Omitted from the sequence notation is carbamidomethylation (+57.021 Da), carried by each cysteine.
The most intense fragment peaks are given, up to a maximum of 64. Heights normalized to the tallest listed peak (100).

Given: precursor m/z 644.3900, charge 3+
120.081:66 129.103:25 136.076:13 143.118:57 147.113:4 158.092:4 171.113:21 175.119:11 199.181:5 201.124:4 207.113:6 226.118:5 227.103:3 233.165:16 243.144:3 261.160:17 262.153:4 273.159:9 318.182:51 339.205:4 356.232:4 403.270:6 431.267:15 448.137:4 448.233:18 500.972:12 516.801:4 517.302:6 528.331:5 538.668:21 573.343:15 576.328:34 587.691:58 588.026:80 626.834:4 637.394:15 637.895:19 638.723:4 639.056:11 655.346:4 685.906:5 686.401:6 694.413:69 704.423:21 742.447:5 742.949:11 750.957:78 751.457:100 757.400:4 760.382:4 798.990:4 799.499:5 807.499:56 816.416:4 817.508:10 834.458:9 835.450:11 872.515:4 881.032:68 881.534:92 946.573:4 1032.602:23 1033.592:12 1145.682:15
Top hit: GIFLINKLSQIKKWSR (0.99)
PTMs: none | Share of listed intensity explained: 86% | Species: Homo sapiens | Measured neutral mass: 1930.148 Da | Residues whose order the peaks leave open: G1-I2, S9-Q10
Assignments: 120.08 imm. F, 143.12 a2, 158.09 y1-NH3, 171.11 b2, 175.12 y1, 201.12 int LS, 233.17 int IF-CO, 243.14 int NK, 261.16 int IF, 262.15 y2, 318.18 b3, 356.23 int INK, 403.27 a4, 431.27 b4, 448.23 y3, 516.80 y8(2+), 538.67 y13(3+), 573.34 y9(2+), 576.33 y4, 587.69 y14(3+), 588.03 y14(3+) iso1, 637.39 y10(2+), 637.90 y10(2+) iso1, 638.72 parent-NH3(3+), 685.91 y11-NH3(2+), 694.41 y11(2+), 704.42 y5, 742.45 y12-NH3(2+), 750.96 y12(2+), 751.46 y12(2+) iso1, 798.99 y13-NH3(2+), 799.50 y6-H2O, 807.50 y13(2+), 817.51 y6, 872.52 y14-NH3(2+), 881.03 y14(2+), 881.53 y14(2+) iso1, 1032.60 y8, 1145.68 y9

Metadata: The sample originates from Homo sapiens. The digesting enzyme was trypsin. How were the ions fragmented? By HCD.